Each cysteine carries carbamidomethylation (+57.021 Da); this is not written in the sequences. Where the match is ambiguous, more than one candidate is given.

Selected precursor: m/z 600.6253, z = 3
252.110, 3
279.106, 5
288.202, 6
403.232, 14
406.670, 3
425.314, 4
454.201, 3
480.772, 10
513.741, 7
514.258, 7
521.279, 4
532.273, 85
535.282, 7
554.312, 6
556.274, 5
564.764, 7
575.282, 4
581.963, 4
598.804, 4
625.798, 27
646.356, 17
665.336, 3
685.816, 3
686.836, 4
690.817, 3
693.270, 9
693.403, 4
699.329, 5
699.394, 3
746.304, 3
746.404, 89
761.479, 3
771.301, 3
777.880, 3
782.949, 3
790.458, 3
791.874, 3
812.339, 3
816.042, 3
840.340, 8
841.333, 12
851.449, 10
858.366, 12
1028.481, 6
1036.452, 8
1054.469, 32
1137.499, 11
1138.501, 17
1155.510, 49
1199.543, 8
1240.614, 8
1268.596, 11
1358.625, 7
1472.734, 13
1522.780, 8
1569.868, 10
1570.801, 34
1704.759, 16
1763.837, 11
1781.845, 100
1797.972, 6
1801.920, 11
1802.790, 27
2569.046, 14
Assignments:
ion	m/z
int(NH)	252.11
y2	288.20
y3	403.23
y7²⁺	480.77
y4-H2O	514.26
y4	532.27
y8²⁺	554.31
b9-H2O²⁺	625.80
b10-NH3²⁺	690.82
b5	693.27
b10²⁺	699.33
y6	746.40
a6	812.34
b6	840.34
b7-H2O	1036.45
b7	1054.47
b8-H2O	1137.50
b8-NH3	1138.50
b8	1155.51
b9	1268.60
Best candidate: DYNHYFK[hydroxyisobutyryl]TIEDLR
Posterior probability: 90%
Also possible: none close
Modified residues: hydroxyisobutyrylation on K7; Elemental formula: C82H118N20O26; Monoisotopic mass: 1798.8526 Da; Explained intensity: 48%; Cleavages seen: 7 of 12; Order taken from the database: D1-Y5, L12-R13

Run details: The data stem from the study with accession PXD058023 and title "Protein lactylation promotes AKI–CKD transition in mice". The sample under study is from Mus musculus. Enzyme used for proteolysis: trypsin. Acquisition instrument: timsTOF Pro. Multiply charged fragments may be listed at their singly charged m/z, since the data were charge-deconvoluted.